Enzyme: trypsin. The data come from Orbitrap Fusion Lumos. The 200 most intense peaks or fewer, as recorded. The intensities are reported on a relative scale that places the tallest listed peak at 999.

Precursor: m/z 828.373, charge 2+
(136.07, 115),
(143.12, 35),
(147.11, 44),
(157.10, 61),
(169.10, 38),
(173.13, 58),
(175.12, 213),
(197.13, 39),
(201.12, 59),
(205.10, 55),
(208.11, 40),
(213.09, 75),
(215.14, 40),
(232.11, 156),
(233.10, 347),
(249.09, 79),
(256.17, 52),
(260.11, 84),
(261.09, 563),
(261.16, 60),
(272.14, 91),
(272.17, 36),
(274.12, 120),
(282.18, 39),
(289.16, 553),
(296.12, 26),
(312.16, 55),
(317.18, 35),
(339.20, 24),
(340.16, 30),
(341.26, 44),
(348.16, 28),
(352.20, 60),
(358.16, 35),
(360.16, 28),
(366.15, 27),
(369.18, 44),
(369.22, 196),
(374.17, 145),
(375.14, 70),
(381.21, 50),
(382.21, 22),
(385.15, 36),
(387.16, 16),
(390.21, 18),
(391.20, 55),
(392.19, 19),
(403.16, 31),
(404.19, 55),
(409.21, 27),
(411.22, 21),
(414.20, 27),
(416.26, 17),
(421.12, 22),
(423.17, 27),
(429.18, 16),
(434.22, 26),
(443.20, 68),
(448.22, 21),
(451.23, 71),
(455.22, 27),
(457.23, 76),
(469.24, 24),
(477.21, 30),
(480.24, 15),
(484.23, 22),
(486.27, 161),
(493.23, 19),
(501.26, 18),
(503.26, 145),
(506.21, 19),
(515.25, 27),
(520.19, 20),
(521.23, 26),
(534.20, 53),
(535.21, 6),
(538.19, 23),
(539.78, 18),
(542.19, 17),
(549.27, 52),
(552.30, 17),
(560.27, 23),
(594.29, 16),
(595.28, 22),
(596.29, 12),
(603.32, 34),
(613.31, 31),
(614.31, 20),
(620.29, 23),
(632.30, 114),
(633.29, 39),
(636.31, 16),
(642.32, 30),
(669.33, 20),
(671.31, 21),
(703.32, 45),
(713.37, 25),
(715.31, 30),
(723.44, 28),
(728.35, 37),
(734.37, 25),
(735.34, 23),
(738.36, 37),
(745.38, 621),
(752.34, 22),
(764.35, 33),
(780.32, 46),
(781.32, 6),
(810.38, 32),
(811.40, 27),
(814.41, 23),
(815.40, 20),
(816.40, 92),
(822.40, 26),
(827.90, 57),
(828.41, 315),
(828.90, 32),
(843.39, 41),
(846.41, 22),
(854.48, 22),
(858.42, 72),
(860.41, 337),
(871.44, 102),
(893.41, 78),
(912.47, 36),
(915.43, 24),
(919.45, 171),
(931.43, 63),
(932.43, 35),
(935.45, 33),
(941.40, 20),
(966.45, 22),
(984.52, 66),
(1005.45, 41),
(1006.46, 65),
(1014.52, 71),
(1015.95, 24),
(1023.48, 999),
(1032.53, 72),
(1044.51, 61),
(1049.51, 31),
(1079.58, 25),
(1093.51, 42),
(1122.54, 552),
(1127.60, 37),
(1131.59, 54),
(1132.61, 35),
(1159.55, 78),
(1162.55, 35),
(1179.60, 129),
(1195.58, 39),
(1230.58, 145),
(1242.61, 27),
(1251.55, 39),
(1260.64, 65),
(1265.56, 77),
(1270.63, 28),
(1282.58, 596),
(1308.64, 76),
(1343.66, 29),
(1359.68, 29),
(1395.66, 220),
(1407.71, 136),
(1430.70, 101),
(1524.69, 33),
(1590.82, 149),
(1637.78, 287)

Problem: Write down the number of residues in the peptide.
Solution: It has 13 residues.

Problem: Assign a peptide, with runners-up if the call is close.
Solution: MEIC[+57.0215]VYDLEVDNR (almost certain)

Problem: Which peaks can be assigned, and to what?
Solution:
y1+	175.12
y2+	289.16
y3+	404.19
y4+	503.26
y5+	632.30
y6+	745.38
y7+	860.41
y8+	1023.48
y9+	1122.54
y10+	1282.58
y11+	1395.66
y12+	1524.69
b2+	261.09
b3+	374.17
b4+	534.20
y2-NH3+	272.14
y3-NH3+	387.16
y6-NH3+	728.35
y7-NH3+	843.39
y10-NH3+	1265.56
a2+	233.10
a4+	506.21
internal C[+57.0215]V-CO	232.11
internal C[+57.0215]V	260.11
internal IC[+57.0215]	274.12
internal DLE	358.16
internal EIC[+57.0215]-H2O	385.15
internal YDL	392.19
internal EIC[+57.0215]	403.16
internal C[+57.0215]VY	423.17
internal DLEV	457.23
internal YDLE	521.23
internal C[+57.0215]VYD	538.19
b4+ isotope	535.21

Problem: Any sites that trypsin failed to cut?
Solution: Missed cleavages: none.

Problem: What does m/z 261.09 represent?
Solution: Ion: b2+. m/z: 261.09. Corresponds to the first 2 residues (ME), charge 1+.

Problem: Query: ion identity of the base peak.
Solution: m/z 1023.48: y8+, the last 8 residues (YDLEVDNR), charge 1+.

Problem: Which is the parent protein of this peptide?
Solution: Uncharacterized protein (g.37655, A0A1B6G1E9, Cuerna arida), residues 212 to 224 (not unique: other genes encoding it, 4).